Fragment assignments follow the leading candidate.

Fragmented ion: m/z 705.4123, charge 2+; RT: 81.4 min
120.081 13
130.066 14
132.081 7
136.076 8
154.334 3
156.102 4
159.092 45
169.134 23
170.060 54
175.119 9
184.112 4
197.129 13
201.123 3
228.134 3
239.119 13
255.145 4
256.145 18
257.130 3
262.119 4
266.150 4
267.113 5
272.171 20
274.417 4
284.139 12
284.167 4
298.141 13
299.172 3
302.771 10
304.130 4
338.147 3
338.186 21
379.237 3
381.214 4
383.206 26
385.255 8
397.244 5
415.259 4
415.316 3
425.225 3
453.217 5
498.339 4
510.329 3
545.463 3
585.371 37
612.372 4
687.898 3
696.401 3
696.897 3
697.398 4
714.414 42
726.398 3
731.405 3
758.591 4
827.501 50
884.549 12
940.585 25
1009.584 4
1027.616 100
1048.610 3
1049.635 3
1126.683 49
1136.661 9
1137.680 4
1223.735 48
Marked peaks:
175.119: y1
272.171: y2
385.255: y3
498.339: y4
585.371: y5
714.414: y6
827.501: y7
940.585: y8
1027.616: y9
1126.683: y10
1223.735: y11
612.372: y11++
284.139: b2
383.206: b3
696.401: b6
255.145: y2-NH3
256.145: a2
696.897: prec-NH3++
169.134: internal PV-CO
197.129: internal PV
201.123: internal SL
397.244: internal PVSL
510.329: internal PVSLL
159.092: W immonium
697.398: prec-NH3++ 13C
Possible sequences:
  WPVSLLESILPR (0.99)
Monoisotopic mass: 1408.8078 Da
Share of listed intensity explained: 67%
Bond coverage: 11 of 11
Source protein: Glycogen phosphorylase (Glyp, Q9XTL9)
Residues: 388-399
Organism: Drosophila melanogaster
Measured neutral mass: 1408.810 Da

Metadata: In terms of species, the sample is from Drosophila melanogaster. Sample conditions: material: flight muscle. Protein digestion was performed with trypsin. The mass spectrometer used was Q Exactive HF, with HCD as the fragmentation method.